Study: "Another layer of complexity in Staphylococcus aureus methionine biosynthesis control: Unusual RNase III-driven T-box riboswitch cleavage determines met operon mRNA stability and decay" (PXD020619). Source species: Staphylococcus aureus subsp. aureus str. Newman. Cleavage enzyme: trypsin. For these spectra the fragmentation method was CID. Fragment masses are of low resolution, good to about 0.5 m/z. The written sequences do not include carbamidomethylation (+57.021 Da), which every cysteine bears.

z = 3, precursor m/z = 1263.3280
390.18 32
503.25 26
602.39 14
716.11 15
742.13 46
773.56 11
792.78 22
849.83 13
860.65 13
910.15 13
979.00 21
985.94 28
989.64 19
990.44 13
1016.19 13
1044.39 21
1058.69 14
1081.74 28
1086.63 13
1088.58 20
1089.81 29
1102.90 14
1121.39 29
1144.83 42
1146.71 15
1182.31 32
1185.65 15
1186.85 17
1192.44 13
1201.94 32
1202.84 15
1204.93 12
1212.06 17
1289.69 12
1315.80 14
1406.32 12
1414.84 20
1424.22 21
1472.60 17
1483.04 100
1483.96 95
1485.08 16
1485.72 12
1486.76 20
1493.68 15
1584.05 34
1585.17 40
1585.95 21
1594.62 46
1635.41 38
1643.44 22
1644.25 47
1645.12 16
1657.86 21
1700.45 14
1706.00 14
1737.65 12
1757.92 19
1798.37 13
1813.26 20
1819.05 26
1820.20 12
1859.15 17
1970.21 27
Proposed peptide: [Delta:H(2)C(2)]-EYAIVNLDQLNKFEDGTEVTPALLVESGVVKNEK (35%)
Neutral mass: 3786.962 Da
Marked peaks:
ion	m/z
y7	773.56
y8	860.65
y9	989.64
y10	1088.58
y11	1201.94
y14	1483.04
y14^2	742.13
y15	1584.05
y15^2	792.78
y19	1970.21
y19^2	985.94
y30^2	1643.44
y33^3	1212.06
b4	503.25
b5	602.39
b10	1185.65
b15	1819.05
b15^2	910.15
y29-H2O^2	1585.17
b20-H2O^2	1144.83
y3 or b3	390.18
y11 M+1	1202.84
y14 M+1	1483.96
b15 M+1	1820.20